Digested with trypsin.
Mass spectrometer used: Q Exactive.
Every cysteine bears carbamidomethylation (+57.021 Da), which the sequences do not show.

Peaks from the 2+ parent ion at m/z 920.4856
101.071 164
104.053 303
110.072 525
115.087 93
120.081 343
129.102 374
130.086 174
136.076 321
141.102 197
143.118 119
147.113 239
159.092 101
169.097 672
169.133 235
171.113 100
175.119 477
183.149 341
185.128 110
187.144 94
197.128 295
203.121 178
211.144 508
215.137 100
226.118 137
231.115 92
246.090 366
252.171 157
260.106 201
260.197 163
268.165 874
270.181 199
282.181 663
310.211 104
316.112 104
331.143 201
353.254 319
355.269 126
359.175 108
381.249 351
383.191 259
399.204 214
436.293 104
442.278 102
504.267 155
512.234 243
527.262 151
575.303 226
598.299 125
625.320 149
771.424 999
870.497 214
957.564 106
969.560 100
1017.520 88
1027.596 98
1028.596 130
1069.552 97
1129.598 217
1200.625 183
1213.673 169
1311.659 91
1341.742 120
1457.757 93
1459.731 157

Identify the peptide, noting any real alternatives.
LPAVMQACVVPVADEIK
Probability correct: 99%
Close rivals: none found

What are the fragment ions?
101.071 -> imm(Q) | 104.053 -> imm(M) | 129.102 -> y1-H2O+ | 130.086 -> y1-NH3+ | 147.113 -> y1+ | 183.149 -> a2+ | 211.144 -> b2+ | 260.197 -> y2+ | 268.165 -> PAV internal | 282.181 -> b3+ | 316.112 -> ADE internal | 331.143 -> MQA internal | 353.254 -> a4+ | 359.175 -> VMQ internal | 381.249 -> b4+ | 383.191 -> PVAD internal | 399.204 -> PAVM internal | 504.267 -> y4+ | 512.234 -> PVADE internal | 527.262 -> PAVMQ internal | 575.303 -> y5+ | 598.299 -> PAVMQA internal | 625.320 -> PVADEI internal | 771.424 -> y7+ | 870.497 -> y8+ | 969.560 -> y9+ | 1069.552 -> b10+ | 1129.598 -> y10+ | 1200.625 -> y11+ | 1311.659 -> y12-NH3+ | 1459.731 -> y13+

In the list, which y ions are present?
y1, y2, y4, y5, y7, y8, y9, y10, y11 and y13.